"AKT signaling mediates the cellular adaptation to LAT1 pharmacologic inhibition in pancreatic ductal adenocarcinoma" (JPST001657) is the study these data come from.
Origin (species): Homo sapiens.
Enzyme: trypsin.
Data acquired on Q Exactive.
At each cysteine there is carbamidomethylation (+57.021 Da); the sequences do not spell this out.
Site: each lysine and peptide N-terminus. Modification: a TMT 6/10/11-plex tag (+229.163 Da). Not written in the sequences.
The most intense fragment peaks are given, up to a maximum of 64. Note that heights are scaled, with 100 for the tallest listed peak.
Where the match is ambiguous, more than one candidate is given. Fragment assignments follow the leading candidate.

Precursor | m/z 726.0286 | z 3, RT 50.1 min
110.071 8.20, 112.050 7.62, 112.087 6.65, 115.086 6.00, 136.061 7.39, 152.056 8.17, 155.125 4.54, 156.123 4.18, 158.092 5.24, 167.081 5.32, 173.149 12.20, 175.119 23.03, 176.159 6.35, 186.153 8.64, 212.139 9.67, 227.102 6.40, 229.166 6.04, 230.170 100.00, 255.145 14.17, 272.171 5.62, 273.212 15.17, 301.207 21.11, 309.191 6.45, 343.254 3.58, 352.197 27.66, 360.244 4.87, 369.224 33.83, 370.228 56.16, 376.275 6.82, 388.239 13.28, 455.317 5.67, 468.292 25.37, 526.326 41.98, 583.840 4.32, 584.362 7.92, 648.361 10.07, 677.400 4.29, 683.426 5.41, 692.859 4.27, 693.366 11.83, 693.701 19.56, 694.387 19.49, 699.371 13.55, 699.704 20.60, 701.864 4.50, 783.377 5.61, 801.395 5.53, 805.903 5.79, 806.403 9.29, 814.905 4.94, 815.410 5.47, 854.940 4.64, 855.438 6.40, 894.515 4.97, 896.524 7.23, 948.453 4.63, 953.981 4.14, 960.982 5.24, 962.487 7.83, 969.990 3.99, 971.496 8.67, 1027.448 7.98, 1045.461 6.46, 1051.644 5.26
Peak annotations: 175.119 y1 +R | 272.171 y2 +P | 369.224 y3 +P | 468.292 y4 +V | 694.387 y6 +PE | 1051.644 y7 +K | 526.326 y7++ | 583.840 y8++ +D | 648.361 y9++ +E | 806.403 y12++ +NSD | 854.940 y13++ +P | 301.207 b1 +A | 158.092 y1-NH3 | 255.145 y2-NH3 | 352.197 y3-NH3 | 370.228 b2-H3PO4 | 783.377 b6-H3PO4 | 1027.448 b8-H3PO4 | 692.859 b9-H3PO4++ | 805.903 b11-H3PO4++ | 855.438 b12-H3PO4++ | 273.212 a1 | 693.366 prec-H3PO4+++ | 227.102 internal PE | 455.317 internal KP | 584.362 internal KPE | 683.426 internal KPEV | 112.087 R-NH3 immonium | 230.170 intact tag | 693.701 prec-H3PO4+++ iso1
Best hit: AS(+79.97)PNSDEDKPEVPPR
Confidence: 65%
Close rivals: ASPNS(+79.97)DEDKPEVPPR, probability 35%
The peaks do not settle the modification site.
Protein match: ERBB receptor feedback inhibitor 1 (ERRFI1, Q9UJM3)
Neutral mass: 2175.064 Da